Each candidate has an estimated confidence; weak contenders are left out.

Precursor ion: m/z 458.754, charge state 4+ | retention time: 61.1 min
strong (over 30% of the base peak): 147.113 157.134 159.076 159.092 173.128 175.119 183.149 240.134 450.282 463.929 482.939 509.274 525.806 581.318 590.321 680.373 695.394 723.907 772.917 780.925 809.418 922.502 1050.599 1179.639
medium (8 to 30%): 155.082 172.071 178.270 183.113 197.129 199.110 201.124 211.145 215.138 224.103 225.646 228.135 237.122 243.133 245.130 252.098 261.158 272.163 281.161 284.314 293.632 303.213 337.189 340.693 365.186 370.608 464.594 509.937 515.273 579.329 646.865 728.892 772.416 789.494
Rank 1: SAINGPIEKLETEFKR [99%]
Monoisotopic mass: 1830.9840 Da; Explained intensity: 70%; Cleavages seen: 14 of 15; Measured neutral mass: 1830.987 Da
Fragment annotation: 155.082 internal-GP | 159.076 b2 | 172.071 internal-NG | 175.119 y1 | 183.149 internal-PI-CO | 211.145 internal-PI | 215.138 internal-IE-CO | 225.646 y3++ | 228.135 internal-IN | 243.133 internal-IE | 272.163 b3 | 281.161 y4-H2O++ | 303.213 y2 | 340.693 y5++ | 450.282 y3 | 463.929 y11+++ | 482.939 y12+++ | 525.806 y8++ | 579.329 y4 | 581.318 y9-H2O++ | 590.321 y9++ | 646.865 y10++ | 680.373 y5 | 695.394 y11++ | 723.907 y12++ | 772.416 y13-NH3++ | 772.917 y13-NH3++ isotope | 780.925 y13++ | 809.418 y6 | 922.502 y7 | 1050.599 y8 | 1179.639 y9

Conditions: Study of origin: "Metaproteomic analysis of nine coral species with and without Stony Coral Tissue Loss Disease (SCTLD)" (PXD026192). Proteins were digested with trypsin. The mass spectrometer used for acquisition was Orbitrap Fusion Lumos.